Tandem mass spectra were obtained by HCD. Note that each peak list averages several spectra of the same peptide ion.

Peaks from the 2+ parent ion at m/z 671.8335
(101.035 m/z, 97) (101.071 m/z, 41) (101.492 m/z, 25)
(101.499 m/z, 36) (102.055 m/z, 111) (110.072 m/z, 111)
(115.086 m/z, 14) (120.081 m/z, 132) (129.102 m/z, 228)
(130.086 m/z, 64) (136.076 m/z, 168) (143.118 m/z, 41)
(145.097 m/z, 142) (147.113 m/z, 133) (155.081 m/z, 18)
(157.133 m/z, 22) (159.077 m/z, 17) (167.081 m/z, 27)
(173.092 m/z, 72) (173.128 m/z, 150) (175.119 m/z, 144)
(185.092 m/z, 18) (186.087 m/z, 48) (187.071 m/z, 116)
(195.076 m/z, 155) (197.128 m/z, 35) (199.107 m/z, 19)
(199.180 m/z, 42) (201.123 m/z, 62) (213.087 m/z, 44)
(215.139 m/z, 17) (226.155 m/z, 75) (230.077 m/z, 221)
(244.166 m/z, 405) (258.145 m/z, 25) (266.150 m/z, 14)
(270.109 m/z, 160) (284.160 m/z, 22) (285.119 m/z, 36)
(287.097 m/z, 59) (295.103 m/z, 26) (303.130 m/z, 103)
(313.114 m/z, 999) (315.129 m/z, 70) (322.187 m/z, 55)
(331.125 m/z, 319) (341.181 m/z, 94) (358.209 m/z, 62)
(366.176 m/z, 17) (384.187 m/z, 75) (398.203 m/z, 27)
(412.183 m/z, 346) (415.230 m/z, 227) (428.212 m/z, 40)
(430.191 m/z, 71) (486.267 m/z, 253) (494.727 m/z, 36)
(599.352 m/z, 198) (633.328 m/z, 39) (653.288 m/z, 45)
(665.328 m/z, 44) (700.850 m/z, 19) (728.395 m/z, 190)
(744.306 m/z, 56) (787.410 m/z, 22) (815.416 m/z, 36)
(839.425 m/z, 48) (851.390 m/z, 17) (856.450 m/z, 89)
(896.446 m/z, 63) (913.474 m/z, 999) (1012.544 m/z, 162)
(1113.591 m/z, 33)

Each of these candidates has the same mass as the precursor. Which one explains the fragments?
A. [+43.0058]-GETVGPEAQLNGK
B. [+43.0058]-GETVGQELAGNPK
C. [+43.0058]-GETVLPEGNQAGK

B ([+43.0058]-GETVGQELAGNPK). Ion matches (b and y): 9 for A, 15 for B and 8 for C.

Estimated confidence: secure
Matched peaks: 147.113: y(1), 244.166: y(2), 358.209: y(3), 415.230: y(4), 486.267: y(5), 599.352: y(6), 728.395: y(7), 856.450: y(8), 913.474: y(9), 1012.544: y(10), 1113.591: y(11), 101.035: b(1), 230.077: b(2), 331.125: b(3), 430.191: b(4), 129.102: y(1)-H2O, 130.086: y(1)-NH3, 226.155: y(2)-H2O, 341.181: y(3)-NH3, 398.203: y(4)-NH3, 839.425: y(8)-NH3, 896.446: y(9)-NH3, 313.114: b(3)-H2O, 412.183: b(4)-H2O, 303.130: a(3), 173.128: internal TV-CO, 186.087: internal GQ, 201.123: internal TV, 258.145: internal TVG, 315.129: internal GQE, 428.212: internal GQEL, 101.071: Imm-Q, 102.055: Imm-E